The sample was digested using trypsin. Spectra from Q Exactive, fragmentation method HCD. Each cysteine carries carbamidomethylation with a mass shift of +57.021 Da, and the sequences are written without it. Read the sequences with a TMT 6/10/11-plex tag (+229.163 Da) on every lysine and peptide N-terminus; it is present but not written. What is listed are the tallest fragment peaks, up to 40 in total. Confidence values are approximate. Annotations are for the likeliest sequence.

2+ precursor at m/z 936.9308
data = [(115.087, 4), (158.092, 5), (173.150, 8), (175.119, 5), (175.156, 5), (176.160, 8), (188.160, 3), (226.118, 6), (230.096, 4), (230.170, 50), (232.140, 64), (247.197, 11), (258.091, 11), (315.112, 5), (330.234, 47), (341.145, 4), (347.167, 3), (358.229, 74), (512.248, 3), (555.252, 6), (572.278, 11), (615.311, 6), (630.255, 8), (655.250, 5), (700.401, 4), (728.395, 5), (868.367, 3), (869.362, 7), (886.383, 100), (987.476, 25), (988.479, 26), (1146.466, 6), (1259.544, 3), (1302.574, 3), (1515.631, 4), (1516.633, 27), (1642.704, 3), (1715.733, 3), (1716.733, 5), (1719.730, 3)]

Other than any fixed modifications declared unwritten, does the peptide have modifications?
No modification to report.

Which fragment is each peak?
y1-NH3 at 158.092, y1 at 175.119, internal-PQ at 226.118, internal-PC-CO at 230.096, tag ion at 230.170, y2 at 232.140, internal-PC at 258.091, internal-PGC at 315.112, a1 at 330.234, internal-PQD at 341.145, y3 at 347.167, b1 at 358.229, y5-NH3 at 555.252, y5 at 572.278, b3 at 615.311, internal-PCLGSD at 630.255, internal-PGCPQD at 655.250, a4 at 700.401, b4 at 728.395, y8-H2O at 868.367, y8-NH3 at 869.362, y8 at 886.383, b7 at 987.476, b7 M+1 at 988.479, y14 at 1515.631

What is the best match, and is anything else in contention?
QPCLGSDPGCPQDGR (confidence 0.99)